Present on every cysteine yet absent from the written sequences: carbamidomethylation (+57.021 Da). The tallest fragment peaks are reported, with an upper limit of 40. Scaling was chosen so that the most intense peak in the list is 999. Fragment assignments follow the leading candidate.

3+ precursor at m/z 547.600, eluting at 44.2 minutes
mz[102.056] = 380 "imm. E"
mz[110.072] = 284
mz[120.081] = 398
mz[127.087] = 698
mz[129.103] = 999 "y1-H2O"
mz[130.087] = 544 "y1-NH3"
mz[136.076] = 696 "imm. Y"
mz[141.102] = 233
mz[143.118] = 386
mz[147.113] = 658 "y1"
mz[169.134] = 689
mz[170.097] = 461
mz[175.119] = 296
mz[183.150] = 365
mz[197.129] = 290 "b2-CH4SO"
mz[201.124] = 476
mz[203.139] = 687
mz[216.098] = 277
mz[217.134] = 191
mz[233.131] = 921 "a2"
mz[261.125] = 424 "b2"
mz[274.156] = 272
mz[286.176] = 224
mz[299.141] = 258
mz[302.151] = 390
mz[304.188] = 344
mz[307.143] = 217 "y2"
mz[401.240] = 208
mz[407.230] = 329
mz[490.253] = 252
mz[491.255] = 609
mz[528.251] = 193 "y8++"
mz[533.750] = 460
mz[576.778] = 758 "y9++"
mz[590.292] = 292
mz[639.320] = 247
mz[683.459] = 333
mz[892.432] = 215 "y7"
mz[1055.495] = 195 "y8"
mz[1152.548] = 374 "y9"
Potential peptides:
#1 M[+15.9949]LEVPYVDRNTCK, 0.99
Modifications: oxidation on M1 | Intensity explained: 42% | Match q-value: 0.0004 | Source protein: Coagulation factor X (F10, F6TDH5) | Location: 380-392 | Measured neutral mass: 1639.778 Da

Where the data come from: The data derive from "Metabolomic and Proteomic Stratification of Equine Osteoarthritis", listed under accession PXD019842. Biological source: Equus caballus. The sample: material: synovial fluid; extract: ProteoMiner depleted. Digested with trypsin. Tandem mass spectra were obtained on Q Exactive.